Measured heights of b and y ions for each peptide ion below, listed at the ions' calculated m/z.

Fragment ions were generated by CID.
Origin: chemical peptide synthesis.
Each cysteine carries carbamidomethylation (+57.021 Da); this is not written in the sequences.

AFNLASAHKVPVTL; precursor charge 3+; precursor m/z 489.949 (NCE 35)
219.113;106[b2] 233.150;20[y2] 332.218;2[y3] 333.156;33[b3] 397.250;7[y7^2]
406.706;3[b8^2] 429.271;26[y4] 446.240;83[b4] 470.754;10[b9^2] 476.285;35[y9^2]
517.277;13[b5] 520.288;12[b10^2] 528.339;4[y5] 568.345;128[y11^2] 568.814;121[b11^2]
604.309;36[b6] 618.348;52[b12^2] 625.367;1000[y12^2] 656.434;7[y6] 668.872;269[b13^2]
675.346;2[b7] 698.901;62[y13^2] 793.493;6[y7] 812.405;2[b8] 864.530;2[y8]
940.500;1[b9] 951.562;3[y9] 1022.599;2[y10] 1039.568;2[b10]

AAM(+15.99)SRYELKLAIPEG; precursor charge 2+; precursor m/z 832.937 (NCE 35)
290.117;16[b3] 302.135;365[y3] 364.221;1[y7^2] 377.149;3[b4] 413.182;18[b7^2]
415.219;56[y4] 485.284;6[y9^2] 486.256;20[y5] 533.250;62[b5] 590.313;161[b10^2]
599.340;52[y6] 625.832;199[b11^2] 682.374;384[b12^2] 688.383;24[y12^2] 696.313;50[b6]
727.435;50[y7] 795.421;543[b14^2] 797.419;96[y14^2] 825.356;73[b7] 840.519;10[y8]
938.440;608[b8] 969.562;7[y9] 1066.535;113[b9] 1132.625;6[y10] 1179.619;106[b10]
1250.656;119[b11] 1288.726;1[y11] 1363.740;1000[b12] 1375.758;5[y12] 1460.793;5[b13]

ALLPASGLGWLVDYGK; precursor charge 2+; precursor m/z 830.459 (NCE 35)
298.213;16[b3] 367.198;44[y3] 395.265;2[b4] 466.302;8[b5] 469.243;1[y8^2]
482.225;57[y4] 553.334;16[b6] 554.295;4[y10^2] 581.293;36[y5] 597.811;2[y11^2]
610.356;16[b7] 633.330;1[y12^2] 681.856;1000[y13^2] 694.377;50[y6] 723.440;48[b8]
738.398;229[y14^2] 780.461;24[b9] 794.940;2[y15^2] 880.456;46[y7] 937.478;129[y8]
966.541;31[b10] 1050.562;26[y9] 1079.625;26[b11] 1107.583;64[y10] 1178.693;54[b12]
1194.615;54[y11] 1265.652;14[y12] 1293.720;25[b13] 1362.705;213[y13] 1456.783;24[b14]
1475.789;5[y14] 1513.805;4[b15] 1588.873;1[y15]

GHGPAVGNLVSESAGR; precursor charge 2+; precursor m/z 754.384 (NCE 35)
232.140;6[y2] 252.109;75[b3] 303.178;14[y3] 345.670;6[b8^2] 349.162;1[b4]
390.210;94[y4] 402.212;23[b9^2] 420.199;49[b5] 466.743;12[y9^2] 495.254;7[y10^2]
495.262;7[b11^2] 519.252;365[y5] 519.267;365[b6] 576.289;41[b7] 580.307;39[y12^2]
603.299;24[b13^2] 606.284;258[y6] 628.833;74[y13^2] 657.344;488[y14^2] 667.328;17[b15^2]
690.332;106[b8] 705.353;267[y7] 725.873;116[y15^2] 803.416;85[b9] 818.437;86[y8]
902.484;121[b10] 932.480;105[y9] 989.501;1000[y10] 989.516;1000[b11] 1088.569;150[y11]
1118.559;87[b12] 1159.607;47[y12] 1205.591;10[b13] 1256.659;279[y13] 1276.628;25[b14]
1313.681;553[y14] 1333.650;23[b15]

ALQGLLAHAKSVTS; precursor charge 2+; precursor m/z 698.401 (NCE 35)
207.098;37[y2] 306.166;6[y3] 313.187;56[b3] 365.198;7[y7^2] 370.208;98[b4]
393.198;35[y4] 400.717;6[y8^2] 402.740;22[b8^2] 438.259;71[b9^2] 457.259;10[y9^2]
483.293;170[b5] 502.306;91[b10^2] 513.801;12[y10^2] 521.293;207[y5] 542.311;46[y11^2]
545.822;399[b11^2] 592.330;233[y6] 595.356;719[b12^2] 596.377;247[b6] 606.341;212[y12^2]
645.880;1000[b13^2] 662.883;59[y13^2] 667.414;198[b7] 729.389;424[y7] 800.426;434[y8]
804.473;268[b8] 875.510;330[b9] 913.510;365[y9] 1003.605;331[b10] 1026.594;56[y10]
1083.616;224[y11] 1090.637;62[b11] 1189.705;182[b12] 1211.674;18[y12] 1290.753;2[b13]

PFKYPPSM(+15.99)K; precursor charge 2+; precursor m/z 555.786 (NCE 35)
239.620;35[y4^2] 245.128;206[b2] 288.147;26[y5^2] 294.148;23[y2] 317.173;15[b5^2]
369.678;13[y6^2] 373.223;268[b3] 381.180;82[y3] 409.216;17[b7^2] 433.726;264[y7^2]
478.233;126[y4] 482.733;67[b8^2] 507.260;188[y8^2] 536.287;765[b4] 575.286;1000[y5]
633.340;66[b5] 730.392;32[b6] 738.349;613[y6] 817.424;31[b7] 866.444;373[y7]
964.460;94[b8] 1013.512;34[y8]

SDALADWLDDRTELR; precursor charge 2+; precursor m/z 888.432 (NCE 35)
274.103;15[b3] 288.203;127[y2] 387.187;25[b4] 417.246;11[y3] 452.728;10[y7^2]
458.225;16[b5] 509.270;8[y8^2] 518.293;80[y4] 573.251;26[b6] 602.309;887[y9^2]
659.823;38[y10^2] 674.394;205[y5] 680.312;1[b12^2] 695.341;21[y11^2] 744.834;2[b13^2]
751.884;19[y12^2] 759.331;46[b7] 787.402;1000[y13^2] 789.421;183[y6] 801.376;8[b14^2]
872.415;33[b8] 904.448;12[y7] 987.442;39[b9] 1017.532;6[y8] 1102.469;46[b10]
1203.612;23[y9] 1258.570;35[b11] 1318.639;5[y10] 1359.618;6[b12] 1389.676;3[y11]
1488.660;161[b13] 1502.760;1[y12] 1573.797;6[y13] 1601.744;38[b14]

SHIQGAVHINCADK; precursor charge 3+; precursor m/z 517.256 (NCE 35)
147.113;3[y1] 167.092;8[y3^2] 225.098;266[b2] 247.107;1[y4^2] 262.135;15[b5^2]
262.140;15[y2] 297.653;4[b6^2] 333.177;5[y3] 338.182;131[b3] 347.188;5[b7^2]
360.671;6[y6^2] 415.717;169[b8^2] 429.200;157[y7^2] 466.241;34[b4] 472.259;38[b9^2]
478.735;29[y8^2] 493.208;21[y4] 523.262;7[b5] 529.281;12[b10^2] 542.764;130[y10^2]
594.299;40[b6] 606.793;259[y11^2] 607.250;259[y5] 609.296;26[b11^2] 644.814;20[b12^2]
663.335;1000[y12^2] 693.368;125[b7] 702.328;155[b13^2] 720.334;155[y6] 731.865;3[y13^2]
830.427;18[b8] 857.393;73[y7] 943.511;8[b9] 956.462;18[y8] 1027.499;2[y9]
1057.554;3[b10] 1084.520;30[y10] 1212.579;1[y11]

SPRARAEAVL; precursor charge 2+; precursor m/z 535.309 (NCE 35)
185.092;13[b2] 231.170;82[y2] 284.669;114[b5^2] 302.207;20[y3] 320.188;86[b6^2]
329.698;19[y6^2] 341.193;53[b3] 365.216;5[y7^2] 384.709;856[b7^2] 420.228;439[b8^2]
431.250;17[y4] 443.267;225[y8^2] 469.762;1000[b9^2] 491.793;171[y9^2] 502.287;7[y5]
568.331;36[b5] 639.369;14[b6] 658.388;33[y6] 729.425;214[y7] 768.411;7[b7]
839.448;23[b8] 885.526;8[y8] 938.517;22[b9] 982.579;1[y9]

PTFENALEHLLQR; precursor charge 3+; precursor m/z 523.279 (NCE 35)
175.119;9[y1] 199.108;58[b2] 265.176;1[y4^2] 303.178;22[y2] 333.706;83[y5^2]
346.176;4[b3] 398.227;19[y6^2] 416.262;83[y3] 454.769;38[y7^2] 475.219;20[b4]
490.288;29[y8^2] 529.346;65[y4] 547.309;125[y9^2] 576.788;45[b10^2] 589.262;12[b5]
611.831;127[y10^2] 633.330;8[b11^2] 660.299;31[b6] 666.405;78[y5] 685.365;1000[y11^2]
697.359;12[b12^2] 735.889;538[y12^2] 773.383;11[b7] 795.447;52[y6] 902.425;25[b8]
908.531;12[y7] 979.568;5[y8] 1039.484;3[b9] 1093.611;4[y9] 1222.654;1[y10]
1265.652;1[b11]

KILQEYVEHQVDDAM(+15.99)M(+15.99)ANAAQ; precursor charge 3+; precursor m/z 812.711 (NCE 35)
242.168;1[b4^2] 242.186;1[b2] 289.151;8[y3] 355.270;5[b3] 388.221;2[b6^2]
403.194;9[y4] 474.231;8[y5] 483.329;2[b4] 502.277;1[b8^2] 570.806;7[b9^2]
612.372;4[b5] 621.266;21[y6] 634.835;14[b10^2] 684.370;84[b11^2] 717.293;53[y13^2]
741.883;81[b12^2] 768.302;40[y7] 775.435;11[b6] 781.814;27[y14^2] 799.396;28[b13^2]
831.348;3[y15^2] 834.915;42[b14^2] 839.339;6[y8] 874.503;5[b7] 908.433;79[b15^2]
912.880;4[y16^2] 954.366;21[y9] 977.401;3[y17^2] 981.950;63[b16^2] 1003.546;6[b8]
1017.469;139[b17^2] 1069.392;19[y10] 1074.490;191[b18^2] 1097.973;5[y19^2] 1110.009;463[b19^2]
1140.605;3[b9] 1145.528;1000[b20^2] 1154.515;6[y20^2] 1268.663;1[b10] 1296.520;2[y12]
1367.732;1[b11] 1482.759;1[b12] 1668.823;1[b14]